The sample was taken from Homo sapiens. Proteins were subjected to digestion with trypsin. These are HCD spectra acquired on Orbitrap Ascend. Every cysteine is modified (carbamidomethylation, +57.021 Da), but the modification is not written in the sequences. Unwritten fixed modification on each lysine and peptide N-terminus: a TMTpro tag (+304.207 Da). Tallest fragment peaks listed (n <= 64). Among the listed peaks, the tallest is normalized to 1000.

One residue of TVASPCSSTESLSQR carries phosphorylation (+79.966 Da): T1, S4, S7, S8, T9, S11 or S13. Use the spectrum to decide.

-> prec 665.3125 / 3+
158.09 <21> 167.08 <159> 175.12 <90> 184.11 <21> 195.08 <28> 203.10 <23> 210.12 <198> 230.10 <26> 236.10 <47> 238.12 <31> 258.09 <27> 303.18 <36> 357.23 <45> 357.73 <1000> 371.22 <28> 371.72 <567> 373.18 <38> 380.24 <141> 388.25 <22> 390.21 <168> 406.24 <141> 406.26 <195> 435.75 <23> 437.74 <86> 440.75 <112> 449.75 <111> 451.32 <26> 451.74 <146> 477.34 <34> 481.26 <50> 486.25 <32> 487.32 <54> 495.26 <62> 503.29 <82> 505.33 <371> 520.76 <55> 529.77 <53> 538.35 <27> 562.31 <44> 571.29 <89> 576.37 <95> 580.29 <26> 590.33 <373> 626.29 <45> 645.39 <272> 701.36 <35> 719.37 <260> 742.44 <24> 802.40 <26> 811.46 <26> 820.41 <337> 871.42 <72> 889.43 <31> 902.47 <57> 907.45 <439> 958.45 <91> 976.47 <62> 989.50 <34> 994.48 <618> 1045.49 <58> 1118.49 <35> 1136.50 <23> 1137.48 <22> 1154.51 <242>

The peptide is TVAS(+79.97)PCSSTESLSQR; the site is S4. Modification at S4 explains b1 at 406.26, b2 at 505.33 and b3 at 576.37; modification at T1 does not. Looking at y11 2+ at 626.29, y9 at 994.48 and y10 at 1154.51, the match is with S4, not with S7. Compatible with y8 at 907.45, y9 at 994.48 and y10 at 1154.51: S4. Not compatible: S8.

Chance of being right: 99%
Peak assignments: y9 = 994.48; y8 = 907.45; y5 = 590.33; b2 = 505.33; y7 = 820.41; b4-H3PO4 = 645.39; y6 = 719.37; y10 = 1154.51; b1 = 406.26; y3 = 390.21; b3 = 576.37; y1 = 175.12; y4 = 503.29; y9-H2O = 976.47; b6-H3PO4 = 902.47; b2-H2O = 487.32; y11 2+ = 626.29; y3-NH3 = 373.18; y2 = 303.18; y6-H2O = 701.36; b7-H3PO4 = 989.50; a2 = 477.34; y8-H2O = 889.43; int(PC) = 258.09; int(PC-CO) = 230.10; y7-H2O = 802.40; b5-H3PO4 = 742.44; y10-H2O = 1136.50; y10-NH3 = 1137.48; y1-NH3 = 158.09